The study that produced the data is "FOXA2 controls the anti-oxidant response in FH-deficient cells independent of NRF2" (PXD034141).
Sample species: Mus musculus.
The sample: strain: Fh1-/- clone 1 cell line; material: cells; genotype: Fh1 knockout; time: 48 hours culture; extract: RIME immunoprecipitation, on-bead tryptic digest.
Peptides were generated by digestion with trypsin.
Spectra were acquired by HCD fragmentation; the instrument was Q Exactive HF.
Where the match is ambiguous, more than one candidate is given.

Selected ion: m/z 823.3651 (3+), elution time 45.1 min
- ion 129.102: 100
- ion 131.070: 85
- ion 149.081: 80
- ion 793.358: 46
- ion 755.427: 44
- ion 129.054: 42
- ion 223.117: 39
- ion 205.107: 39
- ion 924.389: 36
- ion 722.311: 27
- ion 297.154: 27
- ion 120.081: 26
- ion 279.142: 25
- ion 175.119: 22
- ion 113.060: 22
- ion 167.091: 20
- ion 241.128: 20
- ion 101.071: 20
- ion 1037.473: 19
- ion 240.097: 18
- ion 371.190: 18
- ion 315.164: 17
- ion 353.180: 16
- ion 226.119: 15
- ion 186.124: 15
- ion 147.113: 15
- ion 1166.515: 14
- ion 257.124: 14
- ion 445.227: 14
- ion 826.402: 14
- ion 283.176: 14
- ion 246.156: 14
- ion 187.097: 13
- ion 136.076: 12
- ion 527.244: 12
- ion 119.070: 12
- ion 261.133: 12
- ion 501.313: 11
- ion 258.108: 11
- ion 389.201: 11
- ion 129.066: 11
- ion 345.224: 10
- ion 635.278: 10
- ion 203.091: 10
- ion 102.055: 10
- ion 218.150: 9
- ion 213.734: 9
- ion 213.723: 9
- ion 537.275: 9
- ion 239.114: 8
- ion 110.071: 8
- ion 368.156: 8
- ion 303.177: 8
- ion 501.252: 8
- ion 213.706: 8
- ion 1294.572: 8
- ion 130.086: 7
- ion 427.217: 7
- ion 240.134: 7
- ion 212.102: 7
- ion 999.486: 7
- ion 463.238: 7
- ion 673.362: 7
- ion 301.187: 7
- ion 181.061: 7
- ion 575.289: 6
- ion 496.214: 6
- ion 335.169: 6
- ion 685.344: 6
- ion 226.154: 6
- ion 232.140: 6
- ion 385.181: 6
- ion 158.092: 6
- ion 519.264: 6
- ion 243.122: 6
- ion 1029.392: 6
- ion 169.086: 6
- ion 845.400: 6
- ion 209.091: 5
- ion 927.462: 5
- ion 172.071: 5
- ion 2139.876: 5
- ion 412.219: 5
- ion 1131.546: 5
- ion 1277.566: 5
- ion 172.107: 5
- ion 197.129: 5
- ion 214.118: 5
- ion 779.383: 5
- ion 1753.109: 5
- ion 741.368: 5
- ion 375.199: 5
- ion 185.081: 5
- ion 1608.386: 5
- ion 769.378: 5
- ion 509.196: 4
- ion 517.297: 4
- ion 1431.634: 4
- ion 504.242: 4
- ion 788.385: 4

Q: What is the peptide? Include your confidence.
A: {"QQQQM[+15.9949]EQEKQELMASMEEAR": 0.99}

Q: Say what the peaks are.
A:
- 101.071: a1
- 102.055: immonium E
- 158.092: y1-NH3
- 175.119: y1
- 239.114: b2-H2O
- 240.097: b2-NH3
- 246.156: y2
- 257.124: b2
- 353.180: internal QEL-H2O
- 368.156: b3-NH3
- 371.190: internal QEL
- 375.199: y3
- 385.181: b3
- 496.214: b4-NH3
- 504.242: y4
- 635.278: y5
- 722.311: y6
- 793.358: y7
- 924.389: y8
- 1029.392: b8-NH3
- 1037.473: y9
- 1166.515: y10
- 1277.566: y11-NH3
- 1294.572: y11
- 1431.634: b11

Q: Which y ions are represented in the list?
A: y1, y2, y3, y4, y5, y6, y7, y8, y9, y10 and y11.

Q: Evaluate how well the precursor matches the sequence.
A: Taking 823.3665 as the calculated m/z, the error equals -1.7 ppm.

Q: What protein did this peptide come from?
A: Plectin (Plec, Q9QXS1), residues 2682 to 2701.